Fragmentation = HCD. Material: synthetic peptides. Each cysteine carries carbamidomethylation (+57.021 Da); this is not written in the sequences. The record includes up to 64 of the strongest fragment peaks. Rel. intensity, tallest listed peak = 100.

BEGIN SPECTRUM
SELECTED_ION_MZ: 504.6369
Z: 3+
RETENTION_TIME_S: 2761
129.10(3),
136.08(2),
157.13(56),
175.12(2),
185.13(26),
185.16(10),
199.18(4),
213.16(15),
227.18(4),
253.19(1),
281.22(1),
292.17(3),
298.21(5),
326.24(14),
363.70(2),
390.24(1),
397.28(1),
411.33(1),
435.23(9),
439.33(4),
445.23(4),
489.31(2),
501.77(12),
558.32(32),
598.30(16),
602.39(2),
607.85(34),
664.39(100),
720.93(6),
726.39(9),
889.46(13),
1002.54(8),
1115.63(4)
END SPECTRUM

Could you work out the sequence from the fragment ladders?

The precursor's neutral mass is 1510.889 Da, given m/z 504.6369 and charge 3+.

y series from the C-terminal end, starting value H2O + H+ (19.018):
y1 175.12: +156.10 = R
y3 435.23: +260.11 = possibly L/I + M(+15.99), or P + Y
y4 598.30: +163.07 = Y
y5 726.39: +128.09 = K
y6 889.46: +163.07 = Y
y7 1002.54: +113.08 = L/I
y8 1115.63: +113.09 = L/I
MH+ minus the last y ion: 396.27 = unidentified residues

b ladder (N-terminus first), start = proton (1.007):
b2 185.13: +184.12 = possibly A + L/I
b3 298.21: +113.08 = L/I
b4 397.28: +99.07 = V

That gives <gap 184.12>LVLLYKY<gap 260.11>R; these steps do not settle the rest. I and L are not distinguished.

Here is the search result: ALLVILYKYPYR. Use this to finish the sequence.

Gap 184.12 -> AL (184.121)
Gap 260.11 -> PY (260.116)
The whole peptide comes to 1510.891 Da, against 1510.889 measured.

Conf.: 0.99
Assigned peaks:
136.08  imm(Y)
157.13  a2
175.12  y1
185.13  b2
185.16  internal LV-CO
199.18  internal LL-CO
213.16  internal LV
227.18  internal LL
292.17  internal YK
298.21  b3
326.24  internal LLV
363.70  y5++
390.24  internal ILY
397.28  b4
435.23  y3
439.33  internal LLVI
445.23  y6++
489.31  internal VILY
501.77  y7++
558.32  y8++
598.30  y4
607.85  y9++
664.39  y10++
720.93  y11++
726.39  y5
889.46  y6
1002.54  y7
1115.63  y8